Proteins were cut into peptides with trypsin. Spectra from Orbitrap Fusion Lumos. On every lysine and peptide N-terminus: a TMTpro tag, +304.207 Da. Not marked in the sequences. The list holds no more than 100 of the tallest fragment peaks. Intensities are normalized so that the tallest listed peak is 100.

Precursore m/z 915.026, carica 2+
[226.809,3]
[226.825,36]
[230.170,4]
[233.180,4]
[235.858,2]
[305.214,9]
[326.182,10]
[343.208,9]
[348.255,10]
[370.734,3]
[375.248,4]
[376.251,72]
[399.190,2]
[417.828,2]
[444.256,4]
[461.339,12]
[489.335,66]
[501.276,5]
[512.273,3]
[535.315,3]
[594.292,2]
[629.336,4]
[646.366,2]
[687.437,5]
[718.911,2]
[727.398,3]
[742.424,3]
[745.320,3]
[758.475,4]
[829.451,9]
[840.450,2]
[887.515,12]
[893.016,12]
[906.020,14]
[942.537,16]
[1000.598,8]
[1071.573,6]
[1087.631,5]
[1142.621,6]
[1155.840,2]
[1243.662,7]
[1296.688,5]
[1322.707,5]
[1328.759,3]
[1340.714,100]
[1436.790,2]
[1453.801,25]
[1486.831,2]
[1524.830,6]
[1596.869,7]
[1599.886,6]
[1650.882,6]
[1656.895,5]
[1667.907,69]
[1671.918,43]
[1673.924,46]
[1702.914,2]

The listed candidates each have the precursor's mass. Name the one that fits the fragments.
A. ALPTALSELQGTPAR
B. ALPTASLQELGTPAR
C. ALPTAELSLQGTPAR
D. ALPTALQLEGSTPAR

Result: C, ALPTAELSLQGTPAR. Matches (b and y ions) = 18 for A, 15 for B, 22 for C and 13 for D.

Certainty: very strong, 99%
Peak labels: tag ion = 305.21; y3-NH3 = 326.18; y3 = 343.21; a1 = 348.26; b1 = 376.25; int. PTAE = 399.19; y4 = 444.26; a2 = 461.34; b2 = 489.34; y5 = 501.28; int. PTAEL = 512.27; y6 = 629.34; b4 = 687.44; y14^2 = 727.40; y7 = 742.42; b5 = 758.48; y8 = 829.45; b6 = 887.52; parent-H2O^2 = 906.02; y9 = 942.54; b7 = 1000.60; y10 = 1071.57; b8 = 1087.63; y11 = 1142.62; y12 = 1243.66; y13-H2O = 1322.71; b10 = 1328.76; y13 = 1340.71; y14 = 1453.80; b12 = 1486.83